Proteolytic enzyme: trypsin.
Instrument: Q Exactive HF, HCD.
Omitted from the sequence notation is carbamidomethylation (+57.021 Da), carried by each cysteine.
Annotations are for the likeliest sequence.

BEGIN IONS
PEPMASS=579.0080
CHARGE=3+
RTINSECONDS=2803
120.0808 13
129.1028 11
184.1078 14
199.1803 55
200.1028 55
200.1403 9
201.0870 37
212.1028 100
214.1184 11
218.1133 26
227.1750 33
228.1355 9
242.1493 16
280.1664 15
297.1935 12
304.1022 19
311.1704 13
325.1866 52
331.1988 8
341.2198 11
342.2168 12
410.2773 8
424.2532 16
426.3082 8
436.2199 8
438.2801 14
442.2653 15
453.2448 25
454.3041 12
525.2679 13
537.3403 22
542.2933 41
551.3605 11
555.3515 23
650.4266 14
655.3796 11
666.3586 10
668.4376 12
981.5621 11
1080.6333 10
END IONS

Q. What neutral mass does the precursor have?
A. It comes to 1734.002 Da, via (m/z − 1.00728) × 3.

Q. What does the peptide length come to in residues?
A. Length: 18 residues.

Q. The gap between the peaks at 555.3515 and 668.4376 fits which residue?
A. The interval measures 113.0861 and matches leucine or isoleucine (L/I), residue mass 113.0841.

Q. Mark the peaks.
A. y2 +QA (218.11), y3 +I (331.20), y5 +PN (542.29), y6 +L (655.38), b2 +LL (227.18), b5 +AGV (454.30), b6 +T (555.35), b7 +I (668.44), b11 (981.56), b12 +V (1080.63), y2-H2O (200.10), y2-NH3 (201.09), y5-NH3 (525.27), b6-H2O (537.34), b7-H2O (650.43), a2 (199.18), a5 (426.31), internal PN-CO (184.11), internal NI-CO (200.14), internal PN (212.10), internal GGV (214.12), internal NI (228.14), internal IQ (242.15), internal LPN (325.19), internal LAGV (341.22), internal VLPN (424.25), internal PNIQ (453.24)

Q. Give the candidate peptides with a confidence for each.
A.
* LLAGVTIAQGGVLPNIQA (prob. 99%)

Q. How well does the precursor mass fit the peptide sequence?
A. The mass error is -1.0 ppm, as the calculated m/z is 579.0086.

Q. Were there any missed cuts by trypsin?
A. No.

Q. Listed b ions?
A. b2, b5, b6, b7, b11 and b12.